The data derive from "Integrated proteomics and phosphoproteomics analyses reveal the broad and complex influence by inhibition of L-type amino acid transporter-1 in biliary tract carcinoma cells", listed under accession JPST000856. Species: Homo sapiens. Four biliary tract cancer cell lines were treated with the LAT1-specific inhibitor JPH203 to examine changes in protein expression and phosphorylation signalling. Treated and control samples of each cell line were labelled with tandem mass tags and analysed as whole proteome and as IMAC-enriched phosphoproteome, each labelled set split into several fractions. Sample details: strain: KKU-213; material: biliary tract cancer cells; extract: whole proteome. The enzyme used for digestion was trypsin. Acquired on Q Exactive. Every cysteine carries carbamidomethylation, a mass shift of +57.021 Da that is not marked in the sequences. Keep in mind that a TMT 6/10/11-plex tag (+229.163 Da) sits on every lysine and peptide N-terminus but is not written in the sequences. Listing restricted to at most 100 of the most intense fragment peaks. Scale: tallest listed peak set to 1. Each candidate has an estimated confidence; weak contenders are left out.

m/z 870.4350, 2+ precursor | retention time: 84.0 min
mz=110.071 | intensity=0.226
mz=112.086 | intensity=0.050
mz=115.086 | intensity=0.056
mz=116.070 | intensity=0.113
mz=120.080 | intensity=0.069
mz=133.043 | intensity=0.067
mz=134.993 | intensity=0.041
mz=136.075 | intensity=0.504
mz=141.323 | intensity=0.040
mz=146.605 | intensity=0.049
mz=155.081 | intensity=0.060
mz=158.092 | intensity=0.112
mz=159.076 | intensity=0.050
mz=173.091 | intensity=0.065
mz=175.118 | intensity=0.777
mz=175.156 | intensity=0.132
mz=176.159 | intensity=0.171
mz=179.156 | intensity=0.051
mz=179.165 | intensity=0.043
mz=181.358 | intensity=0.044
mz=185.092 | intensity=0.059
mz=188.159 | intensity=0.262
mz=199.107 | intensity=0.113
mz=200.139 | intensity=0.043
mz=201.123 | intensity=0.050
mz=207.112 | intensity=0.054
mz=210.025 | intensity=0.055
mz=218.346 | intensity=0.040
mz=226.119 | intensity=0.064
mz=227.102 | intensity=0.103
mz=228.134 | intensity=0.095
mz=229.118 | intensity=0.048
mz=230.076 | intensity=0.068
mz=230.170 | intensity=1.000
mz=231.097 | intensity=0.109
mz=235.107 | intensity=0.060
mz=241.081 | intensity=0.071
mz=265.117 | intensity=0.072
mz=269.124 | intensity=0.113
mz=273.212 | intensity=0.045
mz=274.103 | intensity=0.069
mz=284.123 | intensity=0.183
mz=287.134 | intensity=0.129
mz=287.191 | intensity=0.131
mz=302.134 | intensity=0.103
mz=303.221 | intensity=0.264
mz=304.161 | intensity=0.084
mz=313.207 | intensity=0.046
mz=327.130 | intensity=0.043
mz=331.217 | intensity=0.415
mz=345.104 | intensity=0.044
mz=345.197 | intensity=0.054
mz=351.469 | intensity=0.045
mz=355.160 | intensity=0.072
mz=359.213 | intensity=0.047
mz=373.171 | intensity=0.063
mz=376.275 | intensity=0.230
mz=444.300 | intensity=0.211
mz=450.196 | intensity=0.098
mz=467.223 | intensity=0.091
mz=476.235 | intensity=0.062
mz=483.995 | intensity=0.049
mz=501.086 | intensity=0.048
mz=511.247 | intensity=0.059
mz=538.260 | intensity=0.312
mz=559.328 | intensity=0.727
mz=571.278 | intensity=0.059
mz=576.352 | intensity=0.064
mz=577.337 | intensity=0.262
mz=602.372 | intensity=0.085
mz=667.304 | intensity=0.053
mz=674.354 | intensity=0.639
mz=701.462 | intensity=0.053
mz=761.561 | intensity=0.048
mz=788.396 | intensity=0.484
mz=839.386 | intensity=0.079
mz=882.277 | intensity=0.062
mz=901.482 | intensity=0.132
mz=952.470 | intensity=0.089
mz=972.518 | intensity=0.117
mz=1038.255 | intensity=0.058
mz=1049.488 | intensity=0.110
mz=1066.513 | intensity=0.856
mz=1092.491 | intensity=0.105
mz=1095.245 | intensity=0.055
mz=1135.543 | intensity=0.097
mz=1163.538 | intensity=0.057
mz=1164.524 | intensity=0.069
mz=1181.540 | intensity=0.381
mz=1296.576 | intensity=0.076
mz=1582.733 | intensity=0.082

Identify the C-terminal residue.
R = arginine.

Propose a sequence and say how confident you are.
TLDN(+0.98)NLATEAYER
Confidence: 0.99

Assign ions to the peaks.
- y1, 175.12
- y2, 304.16
- y3, 467.22
- y4, 538.26
- y5, 667.30
- y7, 839.39
- y8, 952.47
- y9, 1066.51
- y10, 1181.54
- y11, 1296.58
- b1, 331.22
- b2, 444.30
- b3, 559.33
- b4, 674.35
- b5, 788.40
- b6, 901.48
- b7, 972.52
- y1-17, 158.09
- y2-17, 287.13
- y3-17, 450.20
- y9-17, 1049.49
- y10-18, 1163.54
- y10-17, 1164.52
- a1, 303.22
- internal AT-18, 155.08
- internal AT, 173.09
- internal NL-28, 200.14
- internal LD-28, 201.12
- internal AY-28, 207.11
- internal NL, 228.13
- internal LD, 229.12
- internal N(+0.98)N, 230.08
- internal TE, 231.10
- internal AY, 235.11
- internal ATE-18, 284.12
- internal ATE, 302.13
- internal DN(+0.98)N, 345.10
- internal ATEA, 373.17
- imm. R-17, 112.09
- imm. Y, 136.08
- intact tag, 230.17

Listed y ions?
y1, y2, y3, y4, y5, y7, y8, y9, y10 and y11.